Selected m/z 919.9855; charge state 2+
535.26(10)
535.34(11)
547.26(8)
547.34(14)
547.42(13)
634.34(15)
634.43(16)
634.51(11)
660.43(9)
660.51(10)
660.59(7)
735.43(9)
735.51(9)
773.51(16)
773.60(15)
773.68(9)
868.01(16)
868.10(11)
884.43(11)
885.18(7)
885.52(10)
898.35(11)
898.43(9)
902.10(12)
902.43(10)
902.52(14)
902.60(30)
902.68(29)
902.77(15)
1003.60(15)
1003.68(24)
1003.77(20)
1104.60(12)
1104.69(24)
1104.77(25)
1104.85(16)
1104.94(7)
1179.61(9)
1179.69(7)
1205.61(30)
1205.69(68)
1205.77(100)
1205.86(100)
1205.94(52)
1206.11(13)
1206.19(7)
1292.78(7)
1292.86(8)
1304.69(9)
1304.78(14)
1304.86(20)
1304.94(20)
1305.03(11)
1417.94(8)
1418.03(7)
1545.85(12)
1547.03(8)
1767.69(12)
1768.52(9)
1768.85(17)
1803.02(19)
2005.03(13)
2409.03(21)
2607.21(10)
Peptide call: YEELVTTTEILETGIK - 99%
Calculated monoisotopic mass: 1837.9561 Da | Precursor error: +0.2 ppm | Observed mass: 1837.956 Da
Interpreted peaks:
535.26(10) none
535.34(11) b4
547.26(8) none
547.34(14) y5
547.42(13) none
634.34(15) none
634.43(16) b5
634.51(11) none
660.43(9) none
660.51(10) y6
660.59(7) none
735.43(9) none
735.51(9) b6
773.51(16) y7
773.60(15) none
773.68(9) none
868.01(16) none
868.10(11) none
884.43(11) none
885.18(7) none
885.52(10) none
898.35(11) none
898.43(9) none
902.10(12) none
902.43(10) none
902.52(14) none
902.60(30) y8
902.68(29) none
902.77(15) none
1003.60(15) none
1003.68(24) y9
1003.77(20) none
1104.60(12) none
1104.69(24) none
1104.77(25) y10
1104.85(16) none
1104.94(7) none
1179.61(9) b10
1179.69(7) none
1205.61(30) none
1205.69(68) none
1205.77(100) none
1205.86(100) y11
1205.94(52) none
1206.11(13) none
1206.19(7) none
1292.78(7) none
1292.86(8) b11
1304.69(9) none
1304.78(14) none
1304.86(20) y12
1304.94(20) none
1305.03(11) none
1417.94(8) y13
1418.03(7) none
1545.85(12) none
1547.03(8) none
1767.69(12) none
1768.52(9) none
1768.85(17) none
1803.02(19) none
2005.03(13) none
2409.03(21) none
2607.21(10) none

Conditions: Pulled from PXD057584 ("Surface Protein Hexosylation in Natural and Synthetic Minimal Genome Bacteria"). The study covers Mycoplasmoides genitalium G37 and Mycoplasma mycoides subsp. capri str. GM12. Enzyme used for proteolysis: trypsin. The experiment used LTQ Orbitrap Velos Pro as its mass spectrometer. Fragments were measured at unit resolution, so match them within 0.5 m/z.